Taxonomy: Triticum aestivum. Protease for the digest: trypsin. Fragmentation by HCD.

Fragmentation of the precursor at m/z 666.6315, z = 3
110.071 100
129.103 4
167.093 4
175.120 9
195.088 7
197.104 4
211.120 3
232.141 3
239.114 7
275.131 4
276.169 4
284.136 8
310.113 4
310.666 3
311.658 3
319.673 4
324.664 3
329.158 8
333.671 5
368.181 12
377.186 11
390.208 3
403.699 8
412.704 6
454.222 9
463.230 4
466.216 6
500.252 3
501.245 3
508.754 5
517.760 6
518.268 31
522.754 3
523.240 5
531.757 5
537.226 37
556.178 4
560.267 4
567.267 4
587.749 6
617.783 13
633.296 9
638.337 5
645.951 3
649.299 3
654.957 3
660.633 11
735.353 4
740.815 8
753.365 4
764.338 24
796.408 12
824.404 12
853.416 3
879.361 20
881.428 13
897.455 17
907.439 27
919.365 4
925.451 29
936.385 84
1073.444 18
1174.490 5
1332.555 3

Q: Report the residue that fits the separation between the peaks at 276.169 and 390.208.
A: The residue matching the gap of 114.039 is asparagine (N), residue mass 114.043.

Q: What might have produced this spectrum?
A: GRDHTVSATHGDMDQNTR (99%)

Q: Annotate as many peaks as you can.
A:
110.071	imm H
167.093	int(HG-CO)
175.120	y(1)
195.088	int(HG)
197.104	b(2)-NH3
211.120	int(HT-CO)
239.114	int(HT)
275.131	b(5)-H2O²⁺
276.169	y(2)
284.136	b(5)²⁺
310.113	int(HGD)
324.664	b(6)-H2O²⁺
329.158	b(3)
333.671	b(6)²⁺
368.181	b(7)-H2O²⁺
377.186	b(7)²⁺
390.208	y(3)
403.699	b(8)-H2O²⁺
412.704	b(8)²⁺
454.222	b(9)-H2O²⁺
463.230	b(9)²⁺
466.216	b(4)
501.245	y(4)-NH3
518.268	y(4)
522.754	b(10)-H2O²⁺
523.240	b(10)-NH3²⁺
531.757	b(10)²⁺
537.226	y(9)²⁺
560.267	b(11)²⁺
567.267	b(5)
587.749	y(10)²⁺
617.783	b(12)²⁺
633.296	y(5)
649.299	b(6)-NH3
660.633	prec-H2O³⁺
735.353	b(7)-H2O
740.815	b(14)²⁺
753.365	b(7)
764.338	y(6)
796.408	a(8)
824.404	b(8)
879.361	y(7)
897.455	a(9)
907.439	b(9)-H2O
919.365	y(8)-NH3
925.451	b(9)
936.385	y(8)
1073.444	y(9)
1174.490	y(10)
1332.555	y(12)

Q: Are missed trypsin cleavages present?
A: It contains 1, located after R2.

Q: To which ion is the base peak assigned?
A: The signal at m/z 110.071 is annotated imm H: the immonium ion of histidine.